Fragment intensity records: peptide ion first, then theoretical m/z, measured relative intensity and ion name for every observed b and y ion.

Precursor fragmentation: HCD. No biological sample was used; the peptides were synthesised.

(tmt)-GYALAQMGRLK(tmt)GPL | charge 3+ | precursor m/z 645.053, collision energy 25
229.155 | 309 = y2
286.176 | 509 = y3
287.192 | 236 = b1
450.255 | 345 = b2
521.292 | 272 = b3
589.321 | 999 = b9²⁺
614.873 | 164 = y9²⁺
634.376 | 581 = b4
643.434 | 218 = y4
705.413 | 381 = b5
706.934 | 200 = y11²⁺
742.453 | 236 = y12²⁺
756.518 | 345 = y5
823.984 | 272 = y13²⁺
824.492 | 254 = b11²⁺
833.472 | 418 = b6
853.003 | 527 = b12²⁺

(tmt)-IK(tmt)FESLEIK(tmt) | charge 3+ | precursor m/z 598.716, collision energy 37
343.254 | 150 = b1
350.760 | 160 = b2²⁺
376.276 | 430 = y1
424.294 | 120 = b3²⁺
488.815 | 579 = b4²⁺
489.360 | 330 = y2
532.331 | 440 = b5²⁺
588.873 | 260 = b6²⁺
618.402 | 320 = y3
653.395 | 789 = b7²⁺
700.512 | 40 = b2
709.937 | 170 = b8²⁺
726.447 | 370 = y8²⁺
731.486 | 150 = y4
818.518 | 999 = y5
847.581 | 20 = b3
947.561 | 110 = y6
976.623 | 60 = b4
1063.655 | 50 = b5
1094.630 | 120 = y7
1176.739 | 40 = b6
1305.782 | 120 = b7
1418.866 | 30 = b8

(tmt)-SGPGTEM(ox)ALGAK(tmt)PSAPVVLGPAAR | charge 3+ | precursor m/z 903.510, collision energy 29
175.119 | 110 = y1
246.156 | 10 = y2
317.202 | 140 = b1
374.224 | 110 = b2
414.246 | 30 = y4
471.276 | 110 = b3
528.298 | 30 = b4
584.352 | 70 = y6
629.346 | 60 = b5
683.420 | 50 = y7
746.464 | 150 = y13²⁺
758.388 | 110 = b6
781.983 | 80 = y14²⁺
782.488 | 60 = y8
787.934 | 440 = b12²⁺
810.493 | 190 = y15²⁺
867.035 | 90 = y16²⁺
879.541 | 260 = y9
879.977 | 40 = b14²⁺
902.554 | 90 = y17²⁺
905.424 | 20 = b7
915.495 | 110 = b15²⁺
950.578 | 70 = y10
976.072 | 30 = y18²⁺
1013.556 | 60 = b17²⁺
1037.610 | 70 = y11
1040.593 | 20 = y19²⁺
1063.090 | 70 = b18²⁺
1089.545 | 50 = b9
1119.632 | 60 = b19²⁺
1134.663 | 999 = y12
1146.566 | 30 = b10
1148.143 | 50 = b20²⁺
1168.154 | 40 = y22²⁺
1196.665 | 50 = y23²⁺
1217.603 | 30 = b11
1232.188 | 10 = b22²⁺
1267.706 | 40 = b23²⁺
1491.921 | 50 = y13
1562.958 | 30 = y14
1619.979 | 90 = y15
1733.063 | 20 = y16
1804.101 | 10 = y17

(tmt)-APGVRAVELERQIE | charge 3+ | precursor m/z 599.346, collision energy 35
148.060 | 290 = y1
261.145 | 183 = y2
301.207 | 666 = b1
355.729 | 709 = b5²⁺
391.248 | 107 = b6²⁺
394.219 | 32 = y6²⁺
440.782 | 118 = b7²⁺
455.282 | 494 = b3
505.303 | 795 = b8²⁺
545.304 | 365 = y4
554.350 | 408 = b4
561.845 | 516 = b9²⁺
621.844 | 43 = y10²⁺
626.367 | 999 = b10²⁺
674.347 | 183 = y5
704.417 | 290 = b11²⁺
748.415 | 795 = y13²⁺
787.431 | 526 = y6
916.473 | 387 = y7
1015.542 | 183 = y8
1086.579 | 311 = y9

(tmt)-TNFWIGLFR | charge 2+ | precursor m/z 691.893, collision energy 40
175.119 | 999 = y1
322.187 | 100 = y2
331.218 | 250 = b1
435.271 | 30 = y3
445.261 | 330 = b2
492.293 | 260 = y4
592.329 | 719 = b3
605.377 | 170 = y5
778.409 | 629 = b4
791.456 | 160 = y6
891.493 | 240 = b5
938.525 | 120 = y7
948.514 | 509 = b6
1052.568 | 160 = y8
1061.598 | 130 = b7
1208.667 | 80 = b8

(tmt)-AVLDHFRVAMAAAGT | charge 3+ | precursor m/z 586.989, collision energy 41
120.066 | 552 = y1
177.087 | 250 = y2
301.207 | 276 = b1
383.226 | 105 = b5²⁺
400.276 | 210 = b2
456.761 | 66 = b6²⁺
513.360 | 92 = b3
534.811 | 250 = b7²⁺
584.345 | 131 = b8²⁺
619.864 | 618 = b9²⁺
628.387 | 749 = b4
685.384 | 959 = b10²⁺
720.903 | 999 = b11²⁺
756.421 | 460 = b12²⁺
765.446 | 79 = b5
791.940 | 79 = b13²⁺
820.451 | 26 = b14²⁺
912.514 | 39 = b6

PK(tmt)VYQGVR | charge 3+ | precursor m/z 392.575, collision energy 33
175.119 | 519 = y1
228.163 | 190 = b2²⁺
277.697 | 210 = b3²⁺
331.209 | 430 = y3
455.318 | 999 = b2
459.267 | 869 = y4
539.832 | 589 = y7²⁺
554.386 | 230 = b3
622.331 | 909 = y5
721.399 | 350 = y6

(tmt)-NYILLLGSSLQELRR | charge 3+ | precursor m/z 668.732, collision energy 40
166.114 | 10 = y2²⁺
175.119 | 490 = y1
222.656 | 120 = y3²⁺
287.177 | 10 = y4²⁺
331.220 | 20 = y2
344.213 | 260 = b1
351.206 | 30 = y5²⁺
407.748 | 40 = y6²⁺
444.304 | 60 = y3
451.264 | 40 = y7²⁺
494.780 | 40 = y8²⁺
507.276 | 739 = b2
523.291 | 60 = y9²⁺
573.347 | 40 = y4
579.833 | 80 = y10²⁺
620.361 | 899 = b3
636.375 | 50 = y11²⁺
692.917 | 70 = y12²⁺
701.405 | 50 = y5
733.445 | 999 = b4
749.459 | 50 = y13²⁺
830.991 | 50 = y14²⁺
846.529 | 450 = b5
901.521 | 40 = y7
915.538 | 60 = b14²⁺
959.613 | 60 = b6
988.553 | 30 = y8
1016.634 | 30 = b7
1045.575 | 130 = y9
1103.666 | 10 = b8
1158.659 | 70 = y10
1271.743 | 30 = y11
1384.827 | 20 = y12

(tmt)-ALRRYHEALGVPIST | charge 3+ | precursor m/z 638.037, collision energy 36
120.066 | 298 = y1
207.098 | 350 = y2
301.207 | 26 = b1
414.291 | 13 = b2
417.234 | 91 = y4
513.812 | 39 = b6²⁺
578.333 | 117 = b7²⁺
613.851 | 65 = b8²⁺
670.393 | 91 = b9²⁺
698.904 | 999 = b10²⁺
748.438 | 791 = b11²⁺
796.965 | 208 = b12²⁺
853.507 | 91 = b13²⁺

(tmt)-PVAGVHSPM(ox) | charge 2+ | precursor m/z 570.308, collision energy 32
166.053 | 150 = y1
263.106 | 999 = y2
350.138 | 210 = y3
395.742 | 260 = b6²⁺
426.291 | 60 = b2
439.258 | 290 = b7²⁺
487.197 | 40 = y4
487.785 | 70 = b8²⁺
497.328 | 90 = b3
554.350 | 220 = b4
653.418 | 669 = b5
790.477 | 539 = b6
877.509 | 569 = b7

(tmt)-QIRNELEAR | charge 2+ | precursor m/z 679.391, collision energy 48
175.119 | 999 = y1
246.156 | 979 = y2
358.229 | 689 = b1
371.232 | 40 = b4²⁺
375.199 | 40 = y3
435.753 | 90 = b5²⁺
471.313 | 210 = b2
488.283 | 90 = y4
492.295 | 30 = b6²⁺
556.817 | 50 = b7²⁺
617.325 | 50 = y5
627.414 | 60 = b3
731.368 | 80 = y6
870.500 | 90 = b5